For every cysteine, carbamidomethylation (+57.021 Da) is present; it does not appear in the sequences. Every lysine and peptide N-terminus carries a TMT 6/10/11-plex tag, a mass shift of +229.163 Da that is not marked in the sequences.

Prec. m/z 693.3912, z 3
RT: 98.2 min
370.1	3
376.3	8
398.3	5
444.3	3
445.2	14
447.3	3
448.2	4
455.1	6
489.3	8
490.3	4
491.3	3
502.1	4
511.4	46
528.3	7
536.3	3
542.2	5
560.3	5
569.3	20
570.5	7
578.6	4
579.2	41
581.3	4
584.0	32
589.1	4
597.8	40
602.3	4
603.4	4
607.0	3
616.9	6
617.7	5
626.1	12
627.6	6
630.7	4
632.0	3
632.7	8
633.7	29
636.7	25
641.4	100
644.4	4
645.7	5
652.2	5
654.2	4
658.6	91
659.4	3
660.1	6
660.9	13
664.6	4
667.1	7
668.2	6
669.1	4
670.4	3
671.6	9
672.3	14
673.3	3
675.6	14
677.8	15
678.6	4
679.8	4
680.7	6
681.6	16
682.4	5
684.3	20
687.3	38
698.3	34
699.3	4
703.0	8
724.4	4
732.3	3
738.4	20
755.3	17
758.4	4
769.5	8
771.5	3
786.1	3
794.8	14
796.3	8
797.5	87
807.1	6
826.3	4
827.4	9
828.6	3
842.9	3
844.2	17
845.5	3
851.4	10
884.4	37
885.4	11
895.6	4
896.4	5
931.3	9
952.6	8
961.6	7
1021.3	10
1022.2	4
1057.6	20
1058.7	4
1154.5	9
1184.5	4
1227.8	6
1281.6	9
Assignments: y5 569.3, y6 698.3, y7 827.4, y8 884.4, y9++ 511.4, y10 1184.5, y11 1281.6, y16+++ 579.2, b3 528.3, b6 797.5, b8 1057.6, b9++ 597.8, b10++ 626.1, b12++ 755.3, b16++ 952.6, y10-H2O++ 584.0, b13-H2O++ 794.8, b14-H2O++ 851.4, b4 or y11++ 641.4, precursor-H2O+++ 687.3, y5 13C 570.5, y6 13C 699.3, y7 13C 828.6, y8 13C 885.4, b8 13C 1058.7
Proposed sequence: NLALGVPYHGEEPLALR, probability 0.99
Modifications: only the fixed ones
Theoretical neutral mass: 2077.1523 Da
Species: Mus musculus
Precursor neutral mass: 2077.152 Da
Stretches of unproven order: L2-A3, L4-V6, P13-L16

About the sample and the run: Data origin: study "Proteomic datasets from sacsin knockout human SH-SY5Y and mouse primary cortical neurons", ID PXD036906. Sample: Mus musculus. Enzyme used for proteolysis: trypsin. Fragmentation: CID. Fragment m/z values are accurate only to about 0.5.